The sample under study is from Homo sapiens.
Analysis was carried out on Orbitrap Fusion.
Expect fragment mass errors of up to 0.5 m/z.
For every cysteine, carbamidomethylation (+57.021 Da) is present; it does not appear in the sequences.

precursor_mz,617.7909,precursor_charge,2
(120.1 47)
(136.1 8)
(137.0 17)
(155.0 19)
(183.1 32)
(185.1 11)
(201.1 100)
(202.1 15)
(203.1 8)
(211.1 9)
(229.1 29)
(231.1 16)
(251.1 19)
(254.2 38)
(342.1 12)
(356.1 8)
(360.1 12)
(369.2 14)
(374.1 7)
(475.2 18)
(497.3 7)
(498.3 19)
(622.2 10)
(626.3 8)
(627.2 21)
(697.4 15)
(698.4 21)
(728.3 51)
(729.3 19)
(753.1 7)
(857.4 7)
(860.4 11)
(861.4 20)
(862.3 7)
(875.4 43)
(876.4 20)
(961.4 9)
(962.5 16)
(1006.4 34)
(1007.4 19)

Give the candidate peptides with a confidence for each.
EVMFTEEDVK[Label:13C(6)15N(2)] (prob. 0.99)

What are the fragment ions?
120.1  immonium F
137.0  y1-H2O
155.0  y1
201.1  a2
211.1  b2-H2O
229.1  b2
254.2  y2
342.1  b3-H2O
360.1  b3
369.2  y3
498.3  y4
627.2  y5
728.3  y6
729.3  y6 isotope
857.4  y7-H2O
875.4  y7
876.4  y7 isotope
1006.4  y8
1007.4  y8 isotope

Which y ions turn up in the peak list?
y1, y2, y3, y4, y5, y6, y7 and y8.